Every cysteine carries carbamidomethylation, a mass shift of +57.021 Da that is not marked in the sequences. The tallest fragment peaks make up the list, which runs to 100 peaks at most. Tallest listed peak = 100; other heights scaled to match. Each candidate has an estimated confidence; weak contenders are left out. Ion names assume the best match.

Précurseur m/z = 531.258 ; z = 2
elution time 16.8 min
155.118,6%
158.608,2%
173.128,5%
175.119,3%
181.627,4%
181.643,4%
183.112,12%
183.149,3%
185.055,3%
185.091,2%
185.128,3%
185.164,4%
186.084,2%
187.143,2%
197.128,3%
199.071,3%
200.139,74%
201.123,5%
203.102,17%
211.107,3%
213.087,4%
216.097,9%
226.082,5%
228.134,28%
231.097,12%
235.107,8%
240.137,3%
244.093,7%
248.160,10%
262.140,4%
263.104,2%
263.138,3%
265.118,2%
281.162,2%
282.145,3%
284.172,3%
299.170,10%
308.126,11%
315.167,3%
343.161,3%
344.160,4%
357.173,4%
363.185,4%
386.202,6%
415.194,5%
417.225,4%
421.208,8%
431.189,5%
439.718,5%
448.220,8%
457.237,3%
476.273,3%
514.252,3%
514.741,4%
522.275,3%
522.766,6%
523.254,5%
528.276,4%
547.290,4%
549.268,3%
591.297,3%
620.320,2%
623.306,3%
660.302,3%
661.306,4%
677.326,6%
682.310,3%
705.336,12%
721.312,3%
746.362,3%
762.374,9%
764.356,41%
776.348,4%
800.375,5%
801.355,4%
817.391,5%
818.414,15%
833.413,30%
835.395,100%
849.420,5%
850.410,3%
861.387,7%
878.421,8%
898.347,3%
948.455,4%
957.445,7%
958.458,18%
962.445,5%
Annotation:
| m/z | ion |
|---|---|
| 248.160 | y2+ +TK |
| 363.185 | y3+ +D |
| 476.273 | y4+ +I |
| 591.297 | y5+ +D |
| 705.336 | y6+ +N |
| 818.414 | y7+ +L |
| 244.093 | b2+ +NE |
| 357.173 | b3+ +L |
| 226.082 | b2-H2O+ |
| 682.310 | b6-NH3+ |
| 216.097 | a2+ |
Call: NELNDIDTK, probability 0.90
Mods: none; Share of listed intensity explained: 11%; Backbone bonds with an ion: 6 of 8; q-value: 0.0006; From protein: Structural maintenance of chromosomes protein 3 (SMC3, P47037); Location: 710-718; Protein's organism: Saccharomyces cerevisiae; Order taken from the database: N1-E2, T8-K9

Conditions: The specimen is from Saccharomyces cerevisiae. Conditions of this sample: strain: BY4741; material: isolated vacuoles; genotype: vps35 deletion; time: stationary phase. Enzymatic digestion was performed using trypsin. Spectra from Orbitrap Eclipse, fragmentation method HCD.